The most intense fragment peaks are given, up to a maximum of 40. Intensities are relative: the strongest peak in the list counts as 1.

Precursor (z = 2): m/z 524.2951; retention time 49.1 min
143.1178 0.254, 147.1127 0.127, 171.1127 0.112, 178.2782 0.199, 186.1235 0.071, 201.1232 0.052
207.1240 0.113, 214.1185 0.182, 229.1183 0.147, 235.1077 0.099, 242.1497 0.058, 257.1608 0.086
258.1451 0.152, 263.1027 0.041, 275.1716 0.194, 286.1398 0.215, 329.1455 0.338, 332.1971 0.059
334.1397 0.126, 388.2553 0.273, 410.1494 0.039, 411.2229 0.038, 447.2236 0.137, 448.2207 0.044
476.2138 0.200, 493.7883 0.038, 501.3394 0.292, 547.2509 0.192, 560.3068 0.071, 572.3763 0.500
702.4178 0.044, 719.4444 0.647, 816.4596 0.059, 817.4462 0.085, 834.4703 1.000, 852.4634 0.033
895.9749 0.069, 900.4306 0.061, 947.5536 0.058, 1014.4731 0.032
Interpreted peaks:
- y1, 147.1127
- a2, 186.1235
- internal-LD-CO, 201.1232
- b2, 214.1185
- internal-LD, 229.1183
- internal-DF-CO, 235.1077
- internal-LQ, 242.1497
- y2-H2O, 257.1608
- y2-NH3, 258.1451
- internal-DF, 263.1027
- y2, 275.1716
- b3, 329.1455
- internal-FAL, 332.1971
- internal-DFA, 334.1397
- y3, 388.2553
- internal-LDFA, 447.2236
- a4, 448.2207
- b4, 476.2138
- y4, 501.3394
- b5, 547.2509
- y5, 572.3763
- y6-NH3, 702.4178
- y6, 719.4444
- y7-H2O, 816.4596
- y7-NH3, 817.4462
- y7, 834.4703
- y8, 947.5536
Rank 1: [+43.0058]-GLDFALLQK, high, 90%
Modified residues: carbamylation on the N-terminus | Elemental formula: C48H78N12O14 | Theoretical neutral mass: 1046.5760 Da | Intensity explained: 81% | Bonds covered: 8 of 8 | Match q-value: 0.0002 | Measured neutral mass: 1046.576 Da | Residues whose order the peaks leave open: none

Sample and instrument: Species in the dataset: Homo sapiens and Mus musculus. The sample: genotype: JMJD5 wild type. Protein cleavage by trypsin. The fragmentation method was HCD, and the measurements were made on Orbitrap Fusion Lumos.